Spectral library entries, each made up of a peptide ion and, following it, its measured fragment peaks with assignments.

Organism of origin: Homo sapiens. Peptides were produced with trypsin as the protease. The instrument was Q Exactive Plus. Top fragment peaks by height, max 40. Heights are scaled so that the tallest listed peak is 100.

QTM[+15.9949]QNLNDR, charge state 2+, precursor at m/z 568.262
152.056 (100.0)
136.062 (65.6)
842.409 (29.4) <y7-CH4SO>
759.380 (21.2) <y6>
631.313 (18.2) <y5>
175.119 (15.5) <y1>
185.092 (13.7)
742.346 (11.1) <y6-NH3>
157.097 (10.0)
536.744 (9.7)
330.059 (9.6)
404.188 (8.7) <y3>
459.981 (8.5)
517.272 (8.2) <y4>
312.049 (4.4)
167.081 (4.1)
230.113 (3.7) <b2>
128.045 (3.6)
156.051 (3.6)
135.030 (3.4)
362.005 (2.9)
129.102 (2.5)
174.039 (2.4)
212.102 (2.3) <b2-H2O>
150.077 (1.8)
167.424 (1.8)
Certainty: near certain, 99%